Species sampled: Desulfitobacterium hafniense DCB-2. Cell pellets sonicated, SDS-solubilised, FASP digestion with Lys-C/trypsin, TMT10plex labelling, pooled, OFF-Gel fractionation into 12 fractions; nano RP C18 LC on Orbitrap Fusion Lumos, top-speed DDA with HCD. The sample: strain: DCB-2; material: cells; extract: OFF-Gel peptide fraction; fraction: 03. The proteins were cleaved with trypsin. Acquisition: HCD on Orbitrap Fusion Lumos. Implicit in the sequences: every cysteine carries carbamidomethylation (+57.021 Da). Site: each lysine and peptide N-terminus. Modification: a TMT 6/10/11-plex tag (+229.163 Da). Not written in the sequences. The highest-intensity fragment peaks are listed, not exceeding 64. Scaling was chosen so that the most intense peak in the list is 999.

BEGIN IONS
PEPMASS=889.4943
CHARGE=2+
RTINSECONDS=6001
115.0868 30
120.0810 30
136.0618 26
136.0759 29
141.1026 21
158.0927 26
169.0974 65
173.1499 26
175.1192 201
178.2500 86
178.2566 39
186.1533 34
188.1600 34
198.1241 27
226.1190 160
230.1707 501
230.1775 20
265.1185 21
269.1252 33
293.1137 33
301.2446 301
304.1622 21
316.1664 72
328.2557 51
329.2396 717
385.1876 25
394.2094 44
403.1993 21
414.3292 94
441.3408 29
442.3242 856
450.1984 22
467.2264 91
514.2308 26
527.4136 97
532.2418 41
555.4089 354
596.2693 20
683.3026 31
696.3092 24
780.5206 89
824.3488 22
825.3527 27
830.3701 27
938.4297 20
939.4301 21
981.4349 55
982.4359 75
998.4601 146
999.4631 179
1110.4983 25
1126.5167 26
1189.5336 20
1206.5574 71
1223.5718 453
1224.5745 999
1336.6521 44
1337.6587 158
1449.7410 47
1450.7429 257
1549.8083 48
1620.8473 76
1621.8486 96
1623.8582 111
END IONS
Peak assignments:
120.0810: immonium F
136.0759: immonium Y
141.1026: internal PA-CO
158.0927: y1-NH3
169.0974: internal PA
175.1192: y1
198.1241: internal PQ-CO
226.1190: internal PQ
230.1707: intact tag
265.1185: internal EY-CO
293.1137: internal EY
301.2446: a1
304.1622: y2
316.1664: internal PAF
329.2396: b1
394.2094: internal PQPA
403.1993: internal PAFS
414.3292: a2
442.3242: b2
450.1984: y3-NH3
467.2264: y3
527.4136: a3
532.2418: internal PAFSE
555.4089: b3
596.2693: y4
683.3026: y5
780.5206: b5
830.3701: y6
981.4349: y8-NH3
998.4601: y8
999.4631: y8 isotope
1126.5167: y9
1223.5718: y10
1336.6521: y11
1449.7410: y12
Peptide call: VLIPQPAFSEYER
ID confidence: confident
Modified residues: only the fixed ones
Formula: C80[13C]4H129N18[15N]O23
Explained intensity: 66%
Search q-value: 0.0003
Neutral mass: 1776.974 Da